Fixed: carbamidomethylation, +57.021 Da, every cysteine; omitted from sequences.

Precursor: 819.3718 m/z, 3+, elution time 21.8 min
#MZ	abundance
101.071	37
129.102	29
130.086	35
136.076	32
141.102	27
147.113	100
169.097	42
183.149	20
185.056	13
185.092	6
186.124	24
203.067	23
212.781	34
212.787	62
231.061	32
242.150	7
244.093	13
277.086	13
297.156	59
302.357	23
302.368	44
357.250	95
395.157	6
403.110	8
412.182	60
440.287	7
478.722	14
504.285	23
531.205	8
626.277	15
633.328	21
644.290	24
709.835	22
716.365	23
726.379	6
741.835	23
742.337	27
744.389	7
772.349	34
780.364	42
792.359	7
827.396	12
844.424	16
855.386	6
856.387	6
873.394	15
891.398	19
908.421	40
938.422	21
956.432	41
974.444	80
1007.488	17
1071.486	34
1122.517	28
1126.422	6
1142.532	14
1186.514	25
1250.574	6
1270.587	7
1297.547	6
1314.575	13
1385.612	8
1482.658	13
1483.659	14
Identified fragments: y1 (147.11); y3 (357.25); y4 (504.29); y5 (633.33); y6 (780.36); y7 (908.42); y9 (1186.51); y10 (1314.58); y12 (1482.66); y12^2+ (741.84); y13^2+ (792.36); b2 (231.06); b4 (403.11); b5 (531.21); b6 (644.29); b7 (772.35); b8 (873.39); b9 (974.44); b10 (1071.49); b11 (1142.53); b12 (1270.59); b13 (1385.61); y1-H2O (129.10); y1-NH3 (130.09); y4-CH4SO (440.29); y6-CH4SO (716.37); y7-CH4SO (844.42); y7-NH3 (891.40); y8-CH4SO (1007.49); y9-CH4SO (1122.52); y10-CH4SO (1250.57); y10-NH3 (1297.55); y12-CH4SO^2+ (709.84); b6-H2O (626.28); b8-H2O (855.39); b9-H2O (956.43); b9-H2O^2+ (478.72); a2 (203.07); internal-PA-CO (141.10); internal-PA (169.10); internal-GK (186.12); internal-LQ (242.15); internal-QD (244.09); internal-M[+15.9949]E (277.09); internal-PAQ (297.16); internal-PAQD (412.18); imm Q (101.07); imm Y (136.08); y12^2+ isotope (742.34); b8-H2O isotope (856.39); y12 isotope (1483.66)
Likeliest peptide: DDDGKLQTTPAQDYQM[+15.9949]EM[+15.9949]PIK (99%)
Modifications: oxidation on M16 and oxidation on M18
Formula: C102H162N26O40S2
Calculated monoisotopic mass: 2455.0883 Da
Error: +2.1 ppm
Intensity explained: 84%

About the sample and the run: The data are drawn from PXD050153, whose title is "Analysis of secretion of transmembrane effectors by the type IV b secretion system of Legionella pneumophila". The analysed material came from Legionella pneumophila. Protein cleavage by trypsin. Fragmentation by HCD; spectra measured on Q Exactive.